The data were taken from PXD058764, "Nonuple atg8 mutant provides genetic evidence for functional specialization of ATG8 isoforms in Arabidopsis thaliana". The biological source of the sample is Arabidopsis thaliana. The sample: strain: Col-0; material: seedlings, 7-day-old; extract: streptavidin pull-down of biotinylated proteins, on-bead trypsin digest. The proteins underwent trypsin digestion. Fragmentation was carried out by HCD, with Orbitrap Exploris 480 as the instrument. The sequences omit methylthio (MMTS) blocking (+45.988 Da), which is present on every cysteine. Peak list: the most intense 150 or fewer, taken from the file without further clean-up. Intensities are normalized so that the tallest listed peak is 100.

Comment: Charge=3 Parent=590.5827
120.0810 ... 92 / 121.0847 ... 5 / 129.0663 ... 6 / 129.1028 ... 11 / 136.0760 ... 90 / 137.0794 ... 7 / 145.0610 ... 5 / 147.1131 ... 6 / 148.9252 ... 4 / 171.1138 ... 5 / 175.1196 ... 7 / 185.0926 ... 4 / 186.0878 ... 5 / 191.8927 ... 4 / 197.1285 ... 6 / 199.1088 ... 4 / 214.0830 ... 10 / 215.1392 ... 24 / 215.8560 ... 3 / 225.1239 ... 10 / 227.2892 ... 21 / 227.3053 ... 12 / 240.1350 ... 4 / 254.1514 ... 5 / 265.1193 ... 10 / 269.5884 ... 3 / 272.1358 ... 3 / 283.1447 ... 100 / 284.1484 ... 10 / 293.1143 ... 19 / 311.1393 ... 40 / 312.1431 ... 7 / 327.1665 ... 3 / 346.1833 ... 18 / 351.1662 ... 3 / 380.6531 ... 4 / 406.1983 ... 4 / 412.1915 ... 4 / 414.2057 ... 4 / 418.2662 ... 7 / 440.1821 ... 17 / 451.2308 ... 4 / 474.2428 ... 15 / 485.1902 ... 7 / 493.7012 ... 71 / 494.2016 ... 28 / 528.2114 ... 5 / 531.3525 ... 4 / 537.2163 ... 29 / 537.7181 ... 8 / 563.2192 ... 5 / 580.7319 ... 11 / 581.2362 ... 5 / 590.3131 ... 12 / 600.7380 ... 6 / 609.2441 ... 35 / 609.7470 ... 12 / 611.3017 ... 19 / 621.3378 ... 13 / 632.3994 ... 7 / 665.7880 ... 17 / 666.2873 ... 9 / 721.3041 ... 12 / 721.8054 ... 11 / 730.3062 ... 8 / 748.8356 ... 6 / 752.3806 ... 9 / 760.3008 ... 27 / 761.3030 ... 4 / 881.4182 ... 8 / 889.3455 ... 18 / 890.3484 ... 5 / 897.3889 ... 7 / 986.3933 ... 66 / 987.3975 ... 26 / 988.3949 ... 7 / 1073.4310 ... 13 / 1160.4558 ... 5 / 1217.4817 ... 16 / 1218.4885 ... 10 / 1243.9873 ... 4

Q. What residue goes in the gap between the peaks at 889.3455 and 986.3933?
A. The distance between the peaks is 97.0478, which fits the residue mass of proline (P), 97.0528.

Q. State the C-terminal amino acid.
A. R = arginine.

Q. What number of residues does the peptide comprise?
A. Peptide length = 15 residues.

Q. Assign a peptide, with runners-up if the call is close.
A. FYELGSSPECHQGNR
Chance of being right: 0.99
Competing matches: none

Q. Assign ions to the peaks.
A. 283.14 a2, 120.08 immonium F, 136.08 immonium Y, 493.70 y8++, 986.39 y8, 311.14 b2, 609.24 y11++, 537.22 y9++, 494.20 y8++ isotope, 760.30 y6, 987.40 y8 isotope, 293.11 internal YE, 611.30 y5, 889.35 y7, 346.18 y3, 665.79 y12++, 440.18 b3, 1217.48 y11, 474.24 y4, 1073.43 y9, 721.30 y13-H2O++, 609.75 y11++ isotope, 721.81 y13-H2O++ isotope, 580.73 y10++, 1218.49 y11 isotope, 284.15 a2 isotope, 265.12 internal YE-CO, 666.29 y12++ isotope, 537.72 y9++ isotope, 730.31 y13++, 988.39 y8 2nd isotope, 312.14 b2 isotope, 175.12 y1, 137.08 immonium Y isotope, 485.19 y8-NH3++, 171.11 internal LG, 121.08 immonium F isotope, 186.09 internal QG, 528.21 y9-H2O++, 145.06 internal GS, 581.24 y10++ isotope, 890.35 y7 isotope, 1160.46 y10, 761.30 y6 isotope, 406.20 internal YEL, 380.65 y6++, 412.19 a3, 185.09 internal SP, 272.14 y2-NH3

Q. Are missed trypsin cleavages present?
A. No site was missed.

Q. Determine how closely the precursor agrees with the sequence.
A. The m/z should be 590.5839 in theory, so the error is -2.0 ppm.

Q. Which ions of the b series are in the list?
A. b2 and b3.